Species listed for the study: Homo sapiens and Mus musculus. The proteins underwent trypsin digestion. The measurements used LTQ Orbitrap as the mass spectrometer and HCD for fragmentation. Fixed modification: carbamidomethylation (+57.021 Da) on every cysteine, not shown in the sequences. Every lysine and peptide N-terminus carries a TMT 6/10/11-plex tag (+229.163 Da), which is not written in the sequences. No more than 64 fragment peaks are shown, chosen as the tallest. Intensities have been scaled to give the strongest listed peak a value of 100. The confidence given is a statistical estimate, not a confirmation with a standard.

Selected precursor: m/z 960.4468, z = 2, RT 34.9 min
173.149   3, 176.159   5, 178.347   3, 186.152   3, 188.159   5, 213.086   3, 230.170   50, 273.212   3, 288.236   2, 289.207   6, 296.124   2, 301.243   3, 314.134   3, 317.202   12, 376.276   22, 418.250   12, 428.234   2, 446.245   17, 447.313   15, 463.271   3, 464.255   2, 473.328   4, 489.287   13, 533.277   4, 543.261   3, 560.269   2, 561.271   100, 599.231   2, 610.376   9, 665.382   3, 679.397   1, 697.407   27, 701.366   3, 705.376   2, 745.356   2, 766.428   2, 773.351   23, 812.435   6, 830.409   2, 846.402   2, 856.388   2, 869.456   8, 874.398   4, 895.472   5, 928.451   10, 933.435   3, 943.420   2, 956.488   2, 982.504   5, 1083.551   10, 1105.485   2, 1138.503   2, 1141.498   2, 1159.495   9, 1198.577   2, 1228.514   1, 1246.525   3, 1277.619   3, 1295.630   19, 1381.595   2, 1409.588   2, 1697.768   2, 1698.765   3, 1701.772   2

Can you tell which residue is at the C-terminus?
That is lysine (K).

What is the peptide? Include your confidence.
#1 SEDPDTSM(ox)DSYAK [secure, 99%]

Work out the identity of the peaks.
561.271 b3, 230.170 cleaved tag, 697.407 y4, 773.351 b5, 376.276 y1, 1295.630 y10-CH4SO, 446.245 b2, 447.313 y2, 418.250 a2, 317.202 b1, 928.451 p-CH4SO^2, 1083.551 y8-CH4SO, 610.376 y3, 1159.495 b9-CH4SO, 812.435 y5, 289.207 a1, 982.504 y7-CH4SO, 895.472 y6-CH4SO, 874.398 b6, 533.277 a3, 543.261 b3-H2O, 213.086 internal DP, 314.134 internal PDT, 1246.525 b10-CH4SO, 745.356 a5, 943.420 b7-H2O, 296.124 internal PDT-H2O, 1198.577 y9-CH4SO, 1409.588 b11-CH4SO, 846.402 a6, 856.388 b6-H2O, 428.234 b2-H2O, 679.397 y4-H2O

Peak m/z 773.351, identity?
The signal at m/z 773.351 corresponds to b5, namely the first 5 residues (SEDPD), charge 1+.

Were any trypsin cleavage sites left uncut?
Count: 0.

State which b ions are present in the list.
b1, b2, b3, b5 and b6.